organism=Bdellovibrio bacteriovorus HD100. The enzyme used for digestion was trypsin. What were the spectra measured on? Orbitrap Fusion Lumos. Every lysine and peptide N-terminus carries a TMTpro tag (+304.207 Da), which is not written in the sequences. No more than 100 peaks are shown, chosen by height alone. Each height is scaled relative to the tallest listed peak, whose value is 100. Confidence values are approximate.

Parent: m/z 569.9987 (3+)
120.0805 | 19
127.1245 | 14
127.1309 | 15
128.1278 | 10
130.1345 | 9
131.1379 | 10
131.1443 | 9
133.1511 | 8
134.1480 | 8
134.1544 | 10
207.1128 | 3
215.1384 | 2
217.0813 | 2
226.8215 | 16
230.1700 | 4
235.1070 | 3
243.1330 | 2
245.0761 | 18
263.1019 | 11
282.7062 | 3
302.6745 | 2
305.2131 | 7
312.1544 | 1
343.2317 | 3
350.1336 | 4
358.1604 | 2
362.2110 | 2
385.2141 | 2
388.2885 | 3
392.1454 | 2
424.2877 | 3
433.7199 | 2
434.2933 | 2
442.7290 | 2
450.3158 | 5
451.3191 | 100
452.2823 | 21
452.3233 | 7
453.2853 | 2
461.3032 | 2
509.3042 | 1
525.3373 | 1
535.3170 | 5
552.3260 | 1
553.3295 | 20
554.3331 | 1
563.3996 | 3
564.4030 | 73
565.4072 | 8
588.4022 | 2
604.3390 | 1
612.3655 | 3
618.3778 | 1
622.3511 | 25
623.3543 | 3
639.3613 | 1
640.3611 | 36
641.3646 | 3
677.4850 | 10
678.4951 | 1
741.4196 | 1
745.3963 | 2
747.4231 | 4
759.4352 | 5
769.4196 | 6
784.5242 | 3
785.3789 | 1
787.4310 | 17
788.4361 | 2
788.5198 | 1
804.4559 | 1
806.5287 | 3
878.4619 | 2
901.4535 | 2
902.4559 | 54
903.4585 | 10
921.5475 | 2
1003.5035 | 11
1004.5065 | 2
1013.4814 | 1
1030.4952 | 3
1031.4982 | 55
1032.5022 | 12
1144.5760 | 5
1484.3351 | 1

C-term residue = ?
The residue is lysine (K).

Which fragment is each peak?
451.3191 (y1 +K) | 564.4030 (y2 +L) | 282.7062 (y2++) | 677.4850 (y3 +L) | 806.5287 (y4 +E) | 921.5475 (y5 +D) | 452.2823 (b1 +F) | 553.3295 (b2 +T) | 640.3611 (b3 +S) | 787.4310 (b4 +F) | 902.4559 (b5 +D) | 1031.4982 (b6 +E) | 1144.5760 (b7 +L) | 434.2933 (y1-NH3) | 788.5198 (y4-H2O) | 535.3170 (b2-H2O) | 622.3511 (b3-H2O) | 769.4196 (b4-H2O) | 1013.4814 (b6-H2O) | 424.2877 (a1) | 525.3373 (a2) | 612.3655 (a3) | 759.4352 (a4) | 1003.5035 (a6) | 207.1128 (int. SF-CO) | 215.1384 (int. EL-CO) | 217.0813 (int. DE-CO) | 235.1070 (int. SF) | 243.1330 (int. EL) | 245.0761 (int. DE) | 263.1019 (int. FD) | 350.1336 (int. SFD) | 358.1604 (int. DEL) | 392.1454 (int. FDE) | 120.0805 (imm(F)) | 305.2131 (tag ion) | 127.1245 (reporter ion) | 127.1309 (reporter ion) | 128.1278 (reporter ion) | 130.1345 (reporter ion) | 131.1379 (reporter ion) | 131.1443 (reporter ion) | 133.1511 (reporter ion) | 134.1480 (reporter ion) | 134.1544 (reporter ion) | 452.3233 (y1 iso1) | 453.2853 (b1 iso1) | 554.3331 (b2 iso1) | 565.4072 (y2 iso1) | 623.3543 (b3-H2O iso1) | 641.3646 (b3 iso1) | 788.4361 (b4 iso1) | 903.4585 (b5 iso1) | 1004.5065 (a6 iso1) | 1032.5022 (b6 iso1)

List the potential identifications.
FTSFDELLK (0.99)

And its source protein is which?
DNA 3'-5' helicase (Bd3139, Q6MIL6), residues 866 to 874.

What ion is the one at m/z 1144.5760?
Assignment for m/z 1144.5760: b7, i.e. the first 7 residues (FTSFDEL), charge 1+.